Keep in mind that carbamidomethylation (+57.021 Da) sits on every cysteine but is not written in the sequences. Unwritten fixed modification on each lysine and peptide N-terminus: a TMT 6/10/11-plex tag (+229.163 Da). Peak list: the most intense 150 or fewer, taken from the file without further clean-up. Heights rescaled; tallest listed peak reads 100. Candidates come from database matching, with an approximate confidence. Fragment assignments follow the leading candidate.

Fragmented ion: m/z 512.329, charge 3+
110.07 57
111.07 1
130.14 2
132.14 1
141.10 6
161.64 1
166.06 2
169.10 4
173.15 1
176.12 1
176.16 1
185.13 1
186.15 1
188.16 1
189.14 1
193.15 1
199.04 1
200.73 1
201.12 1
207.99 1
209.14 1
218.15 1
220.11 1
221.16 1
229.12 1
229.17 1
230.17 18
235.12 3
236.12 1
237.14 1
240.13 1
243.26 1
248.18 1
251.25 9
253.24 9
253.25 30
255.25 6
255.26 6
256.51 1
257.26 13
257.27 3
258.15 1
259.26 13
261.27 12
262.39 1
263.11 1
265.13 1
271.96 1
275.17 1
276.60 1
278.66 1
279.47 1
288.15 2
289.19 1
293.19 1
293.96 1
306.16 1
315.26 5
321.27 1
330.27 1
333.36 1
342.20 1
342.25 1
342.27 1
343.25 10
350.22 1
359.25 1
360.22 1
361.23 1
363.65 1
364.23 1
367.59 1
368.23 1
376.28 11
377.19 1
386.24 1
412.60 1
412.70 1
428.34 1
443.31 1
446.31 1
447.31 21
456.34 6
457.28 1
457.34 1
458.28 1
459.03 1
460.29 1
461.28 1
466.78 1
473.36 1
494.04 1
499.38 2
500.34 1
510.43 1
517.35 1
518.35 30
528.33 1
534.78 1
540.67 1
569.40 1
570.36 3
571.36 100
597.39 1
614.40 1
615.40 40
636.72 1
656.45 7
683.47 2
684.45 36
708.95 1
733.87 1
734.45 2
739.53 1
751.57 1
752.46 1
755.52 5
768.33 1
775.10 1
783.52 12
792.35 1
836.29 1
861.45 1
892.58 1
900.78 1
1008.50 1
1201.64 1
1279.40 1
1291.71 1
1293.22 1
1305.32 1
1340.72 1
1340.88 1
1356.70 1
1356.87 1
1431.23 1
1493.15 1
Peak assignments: 376.28 [y1 +K], 447.31 [y2 +A], 518.35 [y3 +A], 615.40 [y4 +P], 752.46 [y5 +H], 343.25 [b1 +I], 456.34 [b2 +L], 571.36 [b3 +D], 684.45 [b4 +I], 783.52 [b5 +V], 359.25 [y1-NH3], 500.34 [y3-H2O], 597.39 [y4-H2O], 315.26 [a1], 428.34 [a2], 656.45 [a4], 755.52 [a5], 141.10 [internal PA-CO], 169.10 [internal PA], 201.12 [internal LD-CO], 209.14 [internal VH-CO], 229.12 [internal LD], 235.12 [internal HP], 237.14 [internal VH], 240.13 [internal PAA], 306.16 [internal HPA], 342.20 [internal LDI], 350.22 [internal IVH], 377.19 [internal HPAA], 110.07 [immonium H], 230.17 [intact tag], 130.14 [tag reporter], 236.12 [internal HP iso1], 457.34 [b2 iso1]
Proposed peptide: ILDIVHPAAK - 99%
Molecular formula: C66[13C]8H125N15[15N]2O17 | Calculated mass: 1533.9648 Da | Bonds covered: 9 of 9 | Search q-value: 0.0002 | Neutral mass: 1533.965 Da | Order not fixed by the main ion series: none

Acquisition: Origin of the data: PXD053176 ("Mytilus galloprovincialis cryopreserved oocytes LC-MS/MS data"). Species: Mytilus galloprovincialis. The sample: material: oocytes; multiplexed conditions: seawater control, DMSO 1.5 M, ethylene glycol 1.5 M, each cryoprotectant with flash freezing or monitored slow freezing; fraction: 6. The proteins underwent trypsin digestion. Instrument | LTQ Orbitrap Elite.